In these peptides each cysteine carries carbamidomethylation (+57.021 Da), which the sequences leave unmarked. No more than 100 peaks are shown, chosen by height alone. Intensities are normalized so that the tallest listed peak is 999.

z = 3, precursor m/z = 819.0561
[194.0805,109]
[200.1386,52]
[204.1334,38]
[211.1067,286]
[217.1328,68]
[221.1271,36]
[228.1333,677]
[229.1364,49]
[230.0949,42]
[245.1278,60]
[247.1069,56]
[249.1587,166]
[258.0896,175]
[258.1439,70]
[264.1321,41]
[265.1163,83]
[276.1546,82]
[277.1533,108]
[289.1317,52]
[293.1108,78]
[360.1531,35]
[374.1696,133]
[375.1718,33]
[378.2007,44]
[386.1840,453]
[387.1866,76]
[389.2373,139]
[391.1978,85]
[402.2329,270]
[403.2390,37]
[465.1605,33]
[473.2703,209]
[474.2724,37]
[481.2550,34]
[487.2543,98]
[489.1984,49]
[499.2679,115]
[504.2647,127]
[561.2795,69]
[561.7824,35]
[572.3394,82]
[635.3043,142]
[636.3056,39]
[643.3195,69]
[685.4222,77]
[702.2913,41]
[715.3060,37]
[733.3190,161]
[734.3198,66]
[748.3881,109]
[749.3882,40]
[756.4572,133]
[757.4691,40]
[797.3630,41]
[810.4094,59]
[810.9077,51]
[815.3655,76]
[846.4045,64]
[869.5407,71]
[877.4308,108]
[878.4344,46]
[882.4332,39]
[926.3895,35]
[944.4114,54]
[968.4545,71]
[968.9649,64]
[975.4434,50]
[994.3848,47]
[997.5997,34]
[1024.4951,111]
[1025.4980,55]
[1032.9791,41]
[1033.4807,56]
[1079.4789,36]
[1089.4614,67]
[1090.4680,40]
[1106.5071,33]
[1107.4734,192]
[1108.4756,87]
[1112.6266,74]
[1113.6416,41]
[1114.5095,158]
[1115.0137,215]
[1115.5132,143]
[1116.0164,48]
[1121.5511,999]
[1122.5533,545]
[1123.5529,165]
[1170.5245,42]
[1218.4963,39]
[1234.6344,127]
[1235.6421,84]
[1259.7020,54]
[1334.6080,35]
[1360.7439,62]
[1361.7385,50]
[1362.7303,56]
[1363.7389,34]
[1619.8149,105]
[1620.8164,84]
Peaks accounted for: {"276.1546": "y2 +EK", "389.2373": "y3 +L", "504.2647": "y4 +D", "635.3043": "y5 +M", "748.3881": "y6 +I", "877.4308": "y7 +E", "1024.4951": "y8 +F", "1121.5511": "y9 +P", "561.2795": "y9++", "1234.6344": "y10 +I", "1362.7303": "y11 +K", "1619.8149": "y13 +PC", "810.4094": "y13++", "882.4332": "y15++ +GS", "968.4545": "y17++ +GD", "1032.9791": "y18++ +E", "1114.5095": "y19++ +Y", "228.1333": "b2 +VQ", "391.1978": "b3 +Y", "1334.6080": "b12", "258.1439": "y2-H2O", "211.1067": "b2-NH3", "374.1696": "b3-NH3", "200.1386": "a2", "217.1328": "int PF-CO", "230.0949": "int PC-CO", "245.1278": "int PF", "258.0896": "int PC", "265.1163": "int YE-CO", "289.1317": "int CK", "293.1108": "int YE", "386.1840": "int PCK", "465.1605": "int YEGD", "487.2543": "int IPFE", "489.1984": "int EIMD", "499.2679": "int PCKI", "733.3190": "int PFEIMD", "229.1364": "b2 isotope", "375.1718": "b3-NH3 isotope", "387.1866": "int PCK isotope", "561.7824": "y9++ isotope", "636.3056": "y5 isotope", "734.3198": "int PFEIMD isotope", "749.3882": "y6 isotope", "810.9077": "y13++ isotope", "878.4344": "y7 isotope", "1025.4980": "y8 isotope", "1033.4807": "y18++ isotope", "1115.0137": "y19++ isotope", "1115.5132": "y19++ 2nd isotope", "1116.0164": "y19++ 3rd isotope", "1122.5533": "y9 isotope", "1123.5529": "y9 2nd isotope", "1235.6421": "y10 isotope", "1363.7389": "y11 isotope", "1620.8164": "y13 isotope"}
Interpretation: VQYEGDGSPCKIPFEIMDLEK [secure, 99%]
Mods: only the fixed ones
Chemical formula: C108H167N25O36S2
Bonds covered: 15 of 20
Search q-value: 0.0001

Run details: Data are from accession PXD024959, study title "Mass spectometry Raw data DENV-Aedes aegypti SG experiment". The study covers Aedes aegypti and Dengue virus. Proteolysis was carried out with trypsin.